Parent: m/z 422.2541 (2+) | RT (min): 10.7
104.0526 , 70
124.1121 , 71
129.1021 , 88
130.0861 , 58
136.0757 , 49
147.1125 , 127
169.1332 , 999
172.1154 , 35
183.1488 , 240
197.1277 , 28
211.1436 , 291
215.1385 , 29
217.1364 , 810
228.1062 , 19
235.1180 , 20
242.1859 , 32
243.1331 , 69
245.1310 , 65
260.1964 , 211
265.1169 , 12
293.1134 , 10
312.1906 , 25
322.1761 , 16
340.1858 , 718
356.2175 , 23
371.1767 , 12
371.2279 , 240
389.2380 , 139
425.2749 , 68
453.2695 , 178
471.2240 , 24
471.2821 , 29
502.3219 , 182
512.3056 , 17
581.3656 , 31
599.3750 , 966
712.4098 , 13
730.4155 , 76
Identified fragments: 147.1125 y1 +K, 260.1964 y2 +L, 389.2380 y3 +E, 502.3219 y4 +L, 599.3750 y5 +P, 730.4155 y6 +M, 245.1310 b2 +IM, 129.1021 y1-H2O, 130.0861 y1-NH3, 242.1859 y2-H2O, 371.2279 y3-H2O, 581.3656 y5-H2O, 712.4098 y6-H2O, 217.1364 a2, 183.1488 internal PL-CO, 211.1436 internal PL, 215.1385 internal LE-CO, 243.1331 internal LE, 322.1761 internal PLE-H2O, 340.1858 internal PLE, 356.2175 internal LEL, 453.2695 internal PLEL, 471.2240 internal MPLE, 104.0526 Imm-M
Peptide call: IMPLELK, probability 99%
Mods: none; Molecular formula: C39H70N8O10S; Calculated mass: 842.4936 Da; Precursor mass error: +0.1 ppm; Intensity explained: 77%; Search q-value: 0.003; Stretches of unproven order: none

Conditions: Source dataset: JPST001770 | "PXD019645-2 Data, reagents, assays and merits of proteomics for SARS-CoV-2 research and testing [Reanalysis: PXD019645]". Cleavage enzyme: trypsin. The experiment used Orbitrap Fusion Lumos as its mass spectrometer.